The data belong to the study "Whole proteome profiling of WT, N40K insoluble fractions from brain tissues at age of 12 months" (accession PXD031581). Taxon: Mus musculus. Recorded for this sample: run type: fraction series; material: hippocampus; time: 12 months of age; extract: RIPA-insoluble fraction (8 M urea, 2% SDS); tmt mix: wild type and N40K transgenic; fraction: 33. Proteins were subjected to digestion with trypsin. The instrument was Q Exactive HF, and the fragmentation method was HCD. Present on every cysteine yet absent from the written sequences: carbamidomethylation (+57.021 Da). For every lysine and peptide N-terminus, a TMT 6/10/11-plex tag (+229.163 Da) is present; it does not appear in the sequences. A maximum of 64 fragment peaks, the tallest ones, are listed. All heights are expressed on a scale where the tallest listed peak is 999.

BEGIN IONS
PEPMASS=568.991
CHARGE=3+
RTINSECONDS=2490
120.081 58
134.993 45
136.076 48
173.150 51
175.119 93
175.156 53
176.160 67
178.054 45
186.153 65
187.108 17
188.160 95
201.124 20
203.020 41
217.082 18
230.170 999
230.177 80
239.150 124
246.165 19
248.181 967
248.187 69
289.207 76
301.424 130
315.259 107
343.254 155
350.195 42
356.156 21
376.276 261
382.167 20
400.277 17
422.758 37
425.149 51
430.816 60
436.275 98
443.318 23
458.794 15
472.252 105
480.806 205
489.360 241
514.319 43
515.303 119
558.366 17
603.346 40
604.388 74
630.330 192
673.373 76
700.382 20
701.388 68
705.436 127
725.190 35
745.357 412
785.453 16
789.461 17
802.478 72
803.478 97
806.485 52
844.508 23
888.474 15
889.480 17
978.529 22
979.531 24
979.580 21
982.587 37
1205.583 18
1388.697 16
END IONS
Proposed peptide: LGDDDVRTDLK
ID confidence: confident, 99%
Modifications: only the fixed ones
Monoisotopic mass: 1703.9460 Da
Explained intensity: 49%
Cleavages seen: 9 of 10
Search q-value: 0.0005
Protein: Caprin-1 (Caprin1, Q60865)
Residues: 157-167
Precursor neutral mass: 1703.951 Da
Residues the ladder does not order: V6-R7
Marked peaks: whole tag 230.170, a1 315.259, b1 343.254, y1 376.276, b2 400.277, y5-NH3²⁺ 422.758, int. DVRT 472.252, y6²⁺ 480.806, y2 489.360, b3 515.303, y3 604.388, b4 630.330, y4 705.436, b5 745.357, y5-NH3 844.508